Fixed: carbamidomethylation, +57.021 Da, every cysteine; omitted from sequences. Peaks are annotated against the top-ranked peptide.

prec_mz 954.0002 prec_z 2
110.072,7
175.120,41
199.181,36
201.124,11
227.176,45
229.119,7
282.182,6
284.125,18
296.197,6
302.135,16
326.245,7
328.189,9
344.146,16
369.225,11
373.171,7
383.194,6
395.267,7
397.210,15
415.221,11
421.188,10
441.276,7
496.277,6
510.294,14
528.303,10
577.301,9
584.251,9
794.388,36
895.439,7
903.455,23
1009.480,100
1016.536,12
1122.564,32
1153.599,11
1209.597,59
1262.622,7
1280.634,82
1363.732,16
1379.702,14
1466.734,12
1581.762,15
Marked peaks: 175.120 y1, 199.181 a2, 201.124 internal SL, 227.176 b2, 284.125 internal VDS-18, 302.135 internal VDS, 326.245 b3, 328.189 internal LVD, 373.171 internal DSVA, 415.221 internal LVDS, 421.188 y3, 441.276 b4, 510.294 b5-18, 528.303 b5, 584.251 y4, 794.388 y6, 895.439 y7, 1009.480 y9, 1122.564 y10, 1209.597 y11, 1262.622 y12-18, 1280.634 y12, 1379.702 y13, 1466.734 y14, 1581.762 y15
Sequence: LLVDSVASLGGTPLYMDR
Probability correct: 99%
Other candidates: none
Modifications: none | Mass error: -0.6 ppm | Bond coverage: 13 of 17 | Protein match: Alanine--glyoxylate aminotransferase (AGXT, P21549) | Position in protein: 180-197 | Protein's organism: Homo sapiens | Residues the ladder does not order: P13-L14, M16-D17

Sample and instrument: Sample from Homo sapiens. Conditions of this sample: material: liver tissue; method: LC-MS/MS, Q Exactive HF. Fragmented by HCD.